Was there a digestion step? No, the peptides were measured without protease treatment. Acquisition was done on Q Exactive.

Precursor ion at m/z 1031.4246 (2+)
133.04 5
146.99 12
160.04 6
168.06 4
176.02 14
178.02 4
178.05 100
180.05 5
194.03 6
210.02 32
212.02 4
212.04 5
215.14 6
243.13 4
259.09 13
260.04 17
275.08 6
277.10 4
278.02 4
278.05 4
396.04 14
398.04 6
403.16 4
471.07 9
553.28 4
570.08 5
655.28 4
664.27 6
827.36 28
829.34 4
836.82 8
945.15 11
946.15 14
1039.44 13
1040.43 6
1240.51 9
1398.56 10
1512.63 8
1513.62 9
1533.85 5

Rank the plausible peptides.
[Gln->pyro-Glu]-QWVRC[Carbamidomethyl]NPDSNSANC[Carbamidomethyl]LEE
Conf.: 99%

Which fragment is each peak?
- 133.04: immonium C(cam)
- 259.09: y2-H2O
- 277.10: y2
- 403.16: internal C[Carbamidomethyl]LE
- 553.28: b4
- 655.28: b11-H2O^2+
- 664.27: y5
- 827.36: b6
- 836.82: b14^2+
- 1039.44: b8
- 1240.51: b10
- 1398.56: b12
- 1512.63: b13

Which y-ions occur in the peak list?
y2 and y5.

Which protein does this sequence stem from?
Serglycin (SRGN, P10124), residues 36 to 52.

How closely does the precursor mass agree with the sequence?
The m/z calculates to 1031.4231, so the error is +1.5 ppm.

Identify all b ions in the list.
b4, b6, b8, b10, b12, b13 and b14.